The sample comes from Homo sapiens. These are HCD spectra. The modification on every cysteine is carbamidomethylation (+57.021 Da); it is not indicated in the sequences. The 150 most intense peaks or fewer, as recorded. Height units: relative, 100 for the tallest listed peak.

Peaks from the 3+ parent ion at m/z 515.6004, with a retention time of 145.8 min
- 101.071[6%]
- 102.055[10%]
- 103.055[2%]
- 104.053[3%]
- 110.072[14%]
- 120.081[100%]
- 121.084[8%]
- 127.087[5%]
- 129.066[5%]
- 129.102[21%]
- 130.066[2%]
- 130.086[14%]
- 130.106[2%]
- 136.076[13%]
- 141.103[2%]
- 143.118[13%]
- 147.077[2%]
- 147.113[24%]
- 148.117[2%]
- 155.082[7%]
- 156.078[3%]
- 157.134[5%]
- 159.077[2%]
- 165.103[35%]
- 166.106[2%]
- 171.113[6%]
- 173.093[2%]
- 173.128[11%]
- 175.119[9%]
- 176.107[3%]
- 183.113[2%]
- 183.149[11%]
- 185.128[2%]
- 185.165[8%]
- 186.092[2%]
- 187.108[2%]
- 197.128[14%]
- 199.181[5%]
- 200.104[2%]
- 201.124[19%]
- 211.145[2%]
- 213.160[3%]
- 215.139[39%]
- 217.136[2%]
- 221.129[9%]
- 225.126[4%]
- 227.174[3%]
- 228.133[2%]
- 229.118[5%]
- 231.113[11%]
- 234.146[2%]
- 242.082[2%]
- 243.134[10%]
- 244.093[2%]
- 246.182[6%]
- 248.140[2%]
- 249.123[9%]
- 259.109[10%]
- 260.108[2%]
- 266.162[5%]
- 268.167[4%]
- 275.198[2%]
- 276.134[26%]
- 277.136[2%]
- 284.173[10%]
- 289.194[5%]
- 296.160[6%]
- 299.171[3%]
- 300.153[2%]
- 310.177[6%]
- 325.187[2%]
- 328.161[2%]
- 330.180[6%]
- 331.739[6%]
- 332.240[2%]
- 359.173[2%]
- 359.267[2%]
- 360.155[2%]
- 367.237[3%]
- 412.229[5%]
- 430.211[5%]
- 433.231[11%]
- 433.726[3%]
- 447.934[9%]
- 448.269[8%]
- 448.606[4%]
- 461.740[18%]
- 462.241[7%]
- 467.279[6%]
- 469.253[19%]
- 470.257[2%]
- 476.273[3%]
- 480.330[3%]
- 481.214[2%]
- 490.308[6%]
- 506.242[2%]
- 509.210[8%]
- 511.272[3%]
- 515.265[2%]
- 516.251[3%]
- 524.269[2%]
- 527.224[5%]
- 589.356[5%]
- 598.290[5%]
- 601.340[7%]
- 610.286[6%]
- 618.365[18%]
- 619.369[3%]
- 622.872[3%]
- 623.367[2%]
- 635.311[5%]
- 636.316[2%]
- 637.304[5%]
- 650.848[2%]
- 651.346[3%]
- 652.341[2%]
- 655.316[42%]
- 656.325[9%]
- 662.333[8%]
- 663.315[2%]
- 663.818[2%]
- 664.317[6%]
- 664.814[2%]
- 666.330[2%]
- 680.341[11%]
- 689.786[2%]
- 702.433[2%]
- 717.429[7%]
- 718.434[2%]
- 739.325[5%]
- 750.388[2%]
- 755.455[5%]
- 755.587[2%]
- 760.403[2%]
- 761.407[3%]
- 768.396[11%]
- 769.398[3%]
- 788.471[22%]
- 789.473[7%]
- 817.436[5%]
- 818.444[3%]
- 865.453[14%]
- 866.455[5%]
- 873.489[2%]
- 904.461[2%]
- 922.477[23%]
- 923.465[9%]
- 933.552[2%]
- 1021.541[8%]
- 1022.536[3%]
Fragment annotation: 147.113 is y1 +K | 284.173 is y2 +H | 412.229 is y4 +GA | 469.253 is y5 +G | 598.290 is y6 +E | 655.316 is y7 +G | 328.161 is y7²⁺ | 768.396 is y8 +L | 865.453 is y9 +P | 433.231 is y9²⁺ | 922.477 is y10 +G | 461.740 is y10²⁺ | 1021.541 is y11 +V | 511.272 is y11²⁺ | 276.134 is b2 +FQ | 680.341 is b6 | 129.102 is y1-H2O | 130.086 is y1-NH3 | 266.162 is y2-H2O | 637.304 is y7-H2O | 750.388 is y8-H2O | 904.461 is y10-H2O | 259.109 is b2-NH3 | 506.242 is b4-H2O | 662.333 is b6-H2O | 663.315 is b6-NH3 | 248.140 is a2 | 652.341 is a6 | 127.087 is internal GP-CO | 129.066 is internal GA | 143.118 is internal LG-CO | 155.082 is internal GP | 171.113 is internal LG | 173.128 is internal TV-CO | 183.113 is internal TV-H2O | 183.149 is internal PL-CO | 201.124 is internal TV | 211.145 is internal PL | 221.129 is internal FT-CO | 231.113 is internal FT-H2O | 244.093 is internal GEG | 249.123 is internal FT | 268.167 is internal GPL | 300.153 is internal LGE | 325.187 is internal GPLG | 367.237 is internal VGPL | 101.071 is Imm-Q | 102.055 is Imm-E | 110.072 is Imm-H | 120.081 is Imm-F | 121.084 is Imm-F iso1 | 130.106 is y1-H2O iso1 | 148.117 is y1 iso1 | 277.136 is b2 iso1 | 462.241 is y10²⁺ iso1 | 470.257 is y5 iso1 | 656.325 is y7 iso1 | 769.398 is y8 iso1 | 866.455 is y9 iso1 | 1022.536 is y11 iso1
Sequence: FQFTVGPLGEGGAHK
Confidence: near certain
Modifications: none
Molecular formula: C71H105N19O20
Mass error: +0.7 ppm